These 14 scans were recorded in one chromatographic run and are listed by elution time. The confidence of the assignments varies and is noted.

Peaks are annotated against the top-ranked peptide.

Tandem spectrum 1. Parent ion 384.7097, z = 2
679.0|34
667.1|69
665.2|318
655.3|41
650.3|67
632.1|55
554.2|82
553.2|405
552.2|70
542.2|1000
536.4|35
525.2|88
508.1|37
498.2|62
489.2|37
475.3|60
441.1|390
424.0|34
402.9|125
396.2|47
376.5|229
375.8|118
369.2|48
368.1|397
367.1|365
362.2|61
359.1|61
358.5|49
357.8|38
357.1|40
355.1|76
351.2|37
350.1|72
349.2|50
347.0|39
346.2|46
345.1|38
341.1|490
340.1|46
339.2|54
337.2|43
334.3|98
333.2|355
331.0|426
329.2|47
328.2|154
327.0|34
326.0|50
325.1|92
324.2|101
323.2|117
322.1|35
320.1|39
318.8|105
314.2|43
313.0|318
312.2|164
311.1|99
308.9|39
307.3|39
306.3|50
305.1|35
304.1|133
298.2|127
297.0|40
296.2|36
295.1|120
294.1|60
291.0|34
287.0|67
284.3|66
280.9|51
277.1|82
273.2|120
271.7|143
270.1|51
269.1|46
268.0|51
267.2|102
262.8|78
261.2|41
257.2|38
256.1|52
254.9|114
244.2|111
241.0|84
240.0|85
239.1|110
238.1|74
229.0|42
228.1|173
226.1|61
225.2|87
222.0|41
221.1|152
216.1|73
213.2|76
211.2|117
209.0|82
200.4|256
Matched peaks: no assignments
Match: no peptide assigned

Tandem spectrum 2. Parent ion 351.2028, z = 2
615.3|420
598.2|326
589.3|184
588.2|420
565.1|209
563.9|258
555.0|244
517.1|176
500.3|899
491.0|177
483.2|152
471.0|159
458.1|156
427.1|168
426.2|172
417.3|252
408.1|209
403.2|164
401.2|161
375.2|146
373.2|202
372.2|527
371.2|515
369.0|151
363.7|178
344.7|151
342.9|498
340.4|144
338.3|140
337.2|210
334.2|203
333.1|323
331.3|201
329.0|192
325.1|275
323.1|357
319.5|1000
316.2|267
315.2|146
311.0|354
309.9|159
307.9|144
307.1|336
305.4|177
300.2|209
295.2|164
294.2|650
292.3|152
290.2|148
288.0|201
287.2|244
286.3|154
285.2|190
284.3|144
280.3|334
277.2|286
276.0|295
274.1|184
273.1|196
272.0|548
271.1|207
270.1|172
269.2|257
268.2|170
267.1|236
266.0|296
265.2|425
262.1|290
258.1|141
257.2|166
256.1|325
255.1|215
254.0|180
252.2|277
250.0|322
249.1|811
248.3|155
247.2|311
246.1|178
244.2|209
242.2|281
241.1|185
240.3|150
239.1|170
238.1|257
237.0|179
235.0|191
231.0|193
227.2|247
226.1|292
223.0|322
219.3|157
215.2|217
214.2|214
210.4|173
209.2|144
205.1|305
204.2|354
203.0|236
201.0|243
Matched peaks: no assignments
Match: not identified

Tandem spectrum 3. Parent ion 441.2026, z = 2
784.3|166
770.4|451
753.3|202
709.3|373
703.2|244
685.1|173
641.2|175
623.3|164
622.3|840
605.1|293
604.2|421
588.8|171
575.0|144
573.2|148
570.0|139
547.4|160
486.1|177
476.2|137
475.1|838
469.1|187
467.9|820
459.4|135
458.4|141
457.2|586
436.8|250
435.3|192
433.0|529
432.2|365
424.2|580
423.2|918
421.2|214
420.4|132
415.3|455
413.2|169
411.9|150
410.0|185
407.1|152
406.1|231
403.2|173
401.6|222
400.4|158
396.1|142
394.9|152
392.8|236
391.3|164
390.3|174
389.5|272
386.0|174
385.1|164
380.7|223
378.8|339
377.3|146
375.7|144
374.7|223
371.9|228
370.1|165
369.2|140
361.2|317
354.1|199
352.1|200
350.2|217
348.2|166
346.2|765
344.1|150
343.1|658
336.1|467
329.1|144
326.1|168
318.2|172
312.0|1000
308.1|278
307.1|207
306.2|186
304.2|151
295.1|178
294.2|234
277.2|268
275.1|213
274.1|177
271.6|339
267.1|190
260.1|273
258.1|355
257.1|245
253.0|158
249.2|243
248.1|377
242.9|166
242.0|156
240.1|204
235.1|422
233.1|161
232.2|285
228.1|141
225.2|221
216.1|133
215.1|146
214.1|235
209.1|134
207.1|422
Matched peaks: 622.3 is y5; 475.1 is y4; 346.2 is y3; 709.3 is y6; 432.2 is prec-H2O++; 260.1 is b3; 275.1 is y2; 623.3 is y5 isotope; 242.0 is b3-H2O; 476.2 is y4 isotope
Match: DGSFEAQK - 0.60; else something unlisted - 0.40

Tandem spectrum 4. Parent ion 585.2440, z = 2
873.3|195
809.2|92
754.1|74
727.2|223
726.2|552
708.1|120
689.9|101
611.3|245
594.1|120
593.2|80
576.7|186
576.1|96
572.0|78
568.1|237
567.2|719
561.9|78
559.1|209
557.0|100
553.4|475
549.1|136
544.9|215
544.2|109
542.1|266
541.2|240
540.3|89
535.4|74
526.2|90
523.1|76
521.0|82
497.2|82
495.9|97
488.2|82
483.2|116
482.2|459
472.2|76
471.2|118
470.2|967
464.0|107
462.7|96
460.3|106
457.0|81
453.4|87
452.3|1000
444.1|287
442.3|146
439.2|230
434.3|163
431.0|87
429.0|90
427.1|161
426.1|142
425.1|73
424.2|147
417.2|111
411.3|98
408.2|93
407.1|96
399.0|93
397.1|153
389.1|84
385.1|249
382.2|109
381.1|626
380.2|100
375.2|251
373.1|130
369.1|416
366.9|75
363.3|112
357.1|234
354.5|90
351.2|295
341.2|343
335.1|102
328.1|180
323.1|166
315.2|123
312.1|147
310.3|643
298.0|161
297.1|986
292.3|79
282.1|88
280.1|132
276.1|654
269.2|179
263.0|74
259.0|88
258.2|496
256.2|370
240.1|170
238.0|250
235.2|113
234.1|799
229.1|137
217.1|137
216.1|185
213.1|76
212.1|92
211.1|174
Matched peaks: no assignments
Match: unassigned

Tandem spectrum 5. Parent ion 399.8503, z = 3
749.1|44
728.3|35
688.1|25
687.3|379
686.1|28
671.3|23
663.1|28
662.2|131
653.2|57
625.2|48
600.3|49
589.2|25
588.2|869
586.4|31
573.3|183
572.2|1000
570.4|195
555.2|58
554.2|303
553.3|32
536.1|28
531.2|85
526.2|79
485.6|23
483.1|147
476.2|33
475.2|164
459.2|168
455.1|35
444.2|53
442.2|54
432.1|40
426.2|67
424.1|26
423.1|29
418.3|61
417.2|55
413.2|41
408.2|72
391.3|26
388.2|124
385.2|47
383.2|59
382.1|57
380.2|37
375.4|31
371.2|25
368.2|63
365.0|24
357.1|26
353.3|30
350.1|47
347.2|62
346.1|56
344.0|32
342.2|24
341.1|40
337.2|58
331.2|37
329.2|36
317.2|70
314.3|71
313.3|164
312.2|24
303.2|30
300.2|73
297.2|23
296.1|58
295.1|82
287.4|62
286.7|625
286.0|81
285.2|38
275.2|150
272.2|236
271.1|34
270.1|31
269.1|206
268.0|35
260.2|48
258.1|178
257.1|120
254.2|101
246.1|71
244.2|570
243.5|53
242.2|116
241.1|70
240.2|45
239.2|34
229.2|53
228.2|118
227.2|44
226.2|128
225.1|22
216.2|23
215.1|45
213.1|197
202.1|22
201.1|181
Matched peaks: no assignments
Match: no reliable match

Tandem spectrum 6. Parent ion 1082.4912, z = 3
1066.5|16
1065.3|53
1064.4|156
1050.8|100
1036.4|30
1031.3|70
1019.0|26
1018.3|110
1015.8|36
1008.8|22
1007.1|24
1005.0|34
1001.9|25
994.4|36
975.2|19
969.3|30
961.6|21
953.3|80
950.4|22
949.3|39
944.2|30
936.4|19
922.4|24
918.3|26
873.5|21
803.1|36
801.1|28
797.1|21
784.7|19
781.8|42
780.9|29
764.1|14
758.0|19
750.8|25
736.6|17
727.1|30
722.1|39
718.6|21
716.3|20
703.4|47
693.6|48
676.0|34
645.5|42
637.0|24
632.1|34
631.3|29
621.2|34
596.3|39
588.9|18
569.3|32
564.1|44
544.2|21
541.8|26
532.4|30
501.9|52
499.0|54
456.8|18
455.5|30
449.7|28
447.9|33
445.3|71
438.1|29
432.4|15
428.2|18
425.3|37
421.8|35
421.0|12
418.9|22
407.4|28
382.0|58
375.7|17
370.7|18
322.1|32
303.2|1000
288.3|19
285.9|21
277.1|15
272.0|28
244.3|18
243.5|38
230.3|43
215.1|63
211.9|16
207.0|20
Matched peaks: no assignments
Match: unknown

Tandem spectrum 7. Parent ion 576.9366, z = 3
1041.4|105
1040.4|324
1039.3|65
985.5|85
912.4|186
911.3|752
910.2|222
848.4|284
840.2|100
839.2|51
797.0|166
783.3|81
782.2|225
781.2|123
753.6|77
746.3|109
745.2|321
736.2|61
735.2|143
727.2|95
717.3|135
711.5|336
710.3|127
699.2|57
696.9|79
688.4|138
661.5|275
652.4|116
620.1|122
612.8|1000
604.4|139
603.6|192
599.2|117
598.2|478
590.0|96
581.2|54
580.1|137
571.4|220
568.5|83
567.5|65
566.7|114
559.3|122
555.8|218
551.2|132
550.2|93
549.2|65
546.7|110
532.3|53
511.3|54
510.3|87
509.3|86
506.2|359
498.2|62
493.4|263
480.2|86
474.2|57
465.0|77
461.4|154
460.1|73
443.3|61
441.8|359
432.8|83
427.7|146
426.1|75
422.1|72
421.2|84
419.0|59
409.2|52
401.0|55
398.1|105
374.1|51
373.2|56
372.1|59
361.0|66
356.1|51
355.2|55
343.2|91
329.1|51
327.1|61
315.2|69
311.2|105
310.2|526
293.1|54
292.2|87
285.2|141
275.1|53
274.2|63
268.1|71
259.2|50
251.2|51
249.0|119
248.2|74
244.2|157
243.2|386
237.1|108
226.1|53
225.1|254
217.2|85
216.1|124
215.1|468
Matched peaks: no assignments
Match: unknown

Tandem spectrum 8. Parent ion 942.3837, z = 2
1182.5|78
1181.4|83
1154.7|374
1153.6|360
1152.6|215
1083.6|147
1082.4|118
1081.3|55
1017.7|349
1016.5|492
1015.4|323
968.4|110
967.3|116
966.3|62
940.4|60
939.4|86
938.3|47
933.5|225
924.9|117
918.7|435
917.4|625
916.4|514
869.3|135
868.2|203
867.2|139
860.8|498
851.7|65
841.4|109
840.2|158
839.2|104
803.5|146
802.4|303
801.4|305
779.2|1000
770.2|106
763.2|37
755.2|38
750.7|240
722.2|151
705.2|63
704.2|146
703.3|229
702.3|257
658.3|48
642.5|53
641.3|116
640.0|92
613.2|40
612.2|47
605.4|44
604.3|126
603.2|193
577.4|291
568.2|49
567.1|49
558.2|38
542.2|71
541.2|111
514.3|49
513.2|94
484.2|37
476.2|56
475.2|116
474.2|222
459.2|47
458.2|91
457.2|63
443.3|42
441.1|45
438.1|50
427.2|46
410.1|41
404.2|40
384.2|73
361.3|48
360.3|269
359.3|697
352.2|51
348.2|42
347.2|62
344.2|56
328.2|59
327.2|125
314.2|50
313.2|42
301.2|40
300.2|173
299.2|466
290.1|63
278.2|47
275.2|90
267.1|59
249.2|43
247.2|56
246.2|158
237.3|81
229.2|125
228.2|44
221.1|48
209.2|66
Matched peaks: no assignments
Match: none found

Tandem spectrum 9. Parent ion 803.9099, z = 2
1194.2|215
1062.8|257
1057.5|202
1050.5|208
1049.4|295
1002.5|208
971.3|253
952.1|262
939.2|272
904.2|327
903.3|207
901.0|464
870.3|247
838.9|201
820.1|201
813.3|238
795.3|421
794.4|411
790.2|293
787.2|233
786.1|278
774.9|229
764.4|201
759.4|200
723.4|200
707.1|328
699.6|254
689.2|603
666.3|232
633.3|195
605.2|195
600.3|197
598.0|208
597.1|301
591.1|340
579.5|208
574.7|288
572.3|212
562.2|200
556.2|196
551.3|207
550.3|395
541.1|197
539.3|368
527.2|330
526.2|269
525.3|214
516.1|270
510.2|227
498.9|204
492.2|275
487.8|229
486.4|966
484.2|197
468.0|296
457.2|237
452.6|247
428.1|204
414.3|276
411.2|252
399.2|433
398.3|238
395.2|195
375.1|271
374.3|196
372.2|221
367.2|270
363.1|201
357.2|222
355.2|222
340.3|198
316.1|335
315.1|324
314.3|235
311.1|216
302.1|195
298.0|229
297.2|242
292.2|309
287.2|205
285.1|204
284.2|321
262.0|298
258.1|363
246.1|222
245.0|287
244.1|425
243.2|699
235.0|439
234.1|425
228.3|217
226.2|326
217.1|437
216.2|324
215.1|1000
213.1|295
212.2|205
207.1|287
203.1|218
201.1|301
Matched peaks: no assignments
Match: none found

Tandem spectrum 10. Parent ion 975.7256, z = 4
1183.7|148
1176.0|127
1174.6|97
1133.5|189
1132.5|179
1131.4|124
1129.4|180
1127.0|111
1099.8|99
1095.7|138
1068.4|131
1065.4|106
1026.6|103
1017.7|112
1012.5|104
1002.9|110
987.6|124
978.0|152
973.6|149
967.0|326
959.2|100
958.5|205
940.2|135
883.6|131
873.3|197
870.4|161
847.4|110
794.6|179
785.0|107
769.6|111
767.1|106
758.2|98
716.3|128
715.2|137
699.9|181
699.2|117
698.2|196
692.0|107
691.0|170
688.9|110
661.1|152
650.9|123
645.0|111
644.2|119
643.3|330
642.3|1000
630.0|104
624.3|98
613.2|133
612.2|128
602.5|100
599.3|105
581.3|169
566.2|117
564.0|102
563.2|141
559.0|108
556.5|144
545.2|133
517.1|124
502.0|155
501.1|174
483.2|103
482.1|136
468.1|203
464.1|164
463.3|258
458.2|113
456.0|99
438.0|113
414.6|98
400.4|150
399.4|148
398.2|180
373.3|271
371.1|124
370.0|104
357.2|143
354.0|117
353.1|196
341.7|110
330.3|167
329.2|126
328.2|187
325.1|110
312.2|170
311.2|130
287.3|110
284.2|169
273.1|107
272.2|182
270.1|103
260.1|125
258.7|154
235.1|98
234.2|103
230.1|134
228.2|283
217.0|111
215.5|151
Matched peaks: no assignments
Match: none found

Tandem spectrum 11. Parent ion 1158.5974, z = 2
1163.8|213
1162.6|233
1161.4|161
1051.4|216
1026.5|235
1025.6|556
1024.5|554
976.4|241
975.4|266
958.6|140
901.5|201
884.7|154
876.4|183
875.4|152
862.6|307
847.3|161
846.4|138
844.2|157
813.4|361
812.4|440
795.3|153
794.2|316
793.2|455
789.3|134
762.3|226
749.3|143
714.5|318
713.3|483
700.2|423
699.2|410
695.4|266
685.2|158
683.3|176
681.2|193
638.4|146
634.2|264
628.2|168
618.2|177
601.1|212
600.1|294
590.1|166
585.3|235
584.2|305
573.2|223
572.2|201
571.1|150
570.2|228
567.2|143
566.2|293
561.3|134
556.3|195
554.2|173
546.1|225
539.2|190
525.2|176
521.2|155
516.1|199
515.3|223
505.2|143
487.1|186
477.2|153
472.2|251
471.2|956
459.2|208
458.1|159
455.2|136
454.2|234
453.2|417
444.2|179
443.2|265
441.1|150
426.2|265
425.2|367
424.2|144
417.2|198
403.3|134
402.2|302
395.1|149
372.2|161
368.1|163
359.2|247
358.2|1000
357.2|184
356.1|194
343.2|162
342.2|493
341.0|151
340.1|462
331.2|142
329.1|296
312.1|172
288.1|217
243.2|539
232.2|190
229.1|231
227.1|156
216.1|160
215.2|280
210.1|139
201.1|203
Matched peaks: no assignments
Match: not identified

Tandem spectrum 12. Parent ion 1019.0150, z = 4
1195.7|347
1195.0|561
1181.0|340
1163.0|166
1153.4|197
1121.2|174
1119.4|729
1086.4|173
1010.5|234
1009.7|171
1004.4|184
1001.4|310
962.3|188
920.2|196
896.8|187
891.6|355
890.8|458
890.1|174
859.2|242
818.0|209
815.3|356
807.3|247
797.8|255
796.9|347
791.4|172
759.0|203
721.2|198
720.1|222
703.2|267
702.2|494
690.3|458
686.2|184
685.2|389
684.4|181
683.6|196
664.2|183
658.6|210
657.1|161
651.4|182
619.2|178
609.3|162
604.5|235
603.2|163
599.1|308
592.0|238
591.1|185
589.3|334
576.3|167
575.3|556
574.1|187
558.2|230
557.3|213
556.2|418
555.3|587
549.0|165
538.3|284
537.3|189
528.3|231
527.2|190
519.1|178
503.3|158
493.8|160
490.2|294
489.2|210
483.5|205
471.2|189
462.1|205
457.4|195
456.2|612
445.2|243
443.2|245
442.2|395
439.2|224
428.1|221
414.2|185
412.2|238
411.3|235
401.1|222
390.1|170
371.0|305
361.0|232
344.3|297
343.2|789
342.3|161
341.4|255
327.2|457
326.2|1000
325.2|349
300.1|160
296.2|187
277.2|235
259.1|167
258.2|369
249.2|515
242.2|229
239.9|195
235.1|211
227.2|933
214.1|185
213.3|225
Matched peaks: no assignments
Match: none found

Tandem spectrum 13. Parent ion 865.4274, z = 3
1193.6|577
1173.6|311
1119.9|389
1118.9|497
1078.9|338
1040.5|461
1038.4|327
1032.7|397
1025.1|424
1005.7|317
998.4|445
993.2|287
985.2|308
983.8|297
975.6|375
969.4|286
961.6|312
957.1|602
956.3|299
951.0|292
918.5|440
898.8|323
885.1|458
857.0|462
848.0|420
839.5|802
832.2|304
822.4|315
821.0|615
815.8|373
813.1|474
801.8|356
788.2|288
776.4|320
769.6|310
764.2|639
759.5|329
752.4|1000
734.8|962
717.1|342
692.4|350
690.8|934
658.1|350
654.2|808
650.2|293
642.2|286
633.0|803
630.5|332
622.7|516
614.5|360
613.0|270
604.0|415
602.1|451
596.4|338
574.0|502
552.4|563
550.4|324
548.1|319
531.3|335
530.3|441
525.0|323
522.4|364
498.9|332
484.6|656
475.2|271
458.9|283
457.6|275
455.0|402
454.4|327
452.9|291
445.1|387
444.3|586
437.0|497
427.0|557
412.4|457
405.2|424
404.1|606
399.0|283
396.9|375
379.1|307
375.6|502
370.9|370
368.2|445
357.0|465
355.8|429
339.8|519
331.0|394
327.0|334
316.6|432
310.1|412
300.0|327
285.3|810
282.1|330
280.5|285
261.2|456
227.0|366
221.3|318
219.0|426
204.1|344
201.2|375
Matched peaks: no assignments
Match: unidentified

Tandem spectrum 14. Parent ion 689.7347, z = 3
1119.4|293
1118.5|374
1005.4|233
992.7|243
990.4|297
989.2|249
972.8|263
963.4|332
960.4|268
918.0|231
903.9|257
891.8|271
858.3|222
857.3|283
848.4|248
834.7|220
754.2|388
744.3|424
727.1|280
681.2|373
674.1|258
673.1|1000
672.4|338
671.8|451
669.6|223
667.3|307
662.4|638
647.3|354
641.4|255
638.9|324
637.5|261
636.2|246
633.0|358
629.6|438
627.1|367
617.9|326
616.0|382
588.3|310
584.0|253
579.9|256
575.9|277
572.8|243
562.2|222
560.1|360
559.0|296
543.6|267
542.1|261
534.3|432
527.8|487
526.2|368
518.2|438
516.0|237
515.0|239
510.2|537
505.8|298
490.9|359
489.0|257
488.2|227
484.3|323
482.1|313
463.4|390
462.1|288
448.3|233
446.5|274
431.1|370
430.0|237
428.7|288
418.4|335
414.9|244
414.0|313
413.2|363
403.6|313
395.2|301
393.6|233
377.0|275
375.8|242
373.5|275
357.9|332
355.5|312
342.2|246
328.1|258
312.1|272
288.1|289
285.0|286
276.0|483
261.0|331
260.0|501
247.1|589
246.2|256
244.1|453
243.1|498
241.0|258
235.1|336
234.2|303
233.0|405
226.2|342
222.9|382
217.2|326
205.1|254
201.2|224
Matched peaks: no assignments
Match: none found

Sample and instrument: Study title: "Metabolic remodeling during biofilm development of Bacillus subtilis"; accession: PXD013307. Sample: Bacillus subtilis subsp. subtilis NCIB 3610 = ATCC 6051 = DSM 10. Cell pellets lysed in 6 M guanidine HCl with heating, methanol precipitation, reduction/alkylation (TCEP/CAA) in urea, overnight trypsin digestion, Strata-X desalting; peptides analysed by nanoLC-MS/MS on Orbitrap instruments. Conditions of this sample: strain: NCIB 3610; material: pellicle biofilm cells; time: 32 h. For digestion, trypsin was used. Fragmentation | HCD. The fragment scans are low resolution (about ±0.5 m/z).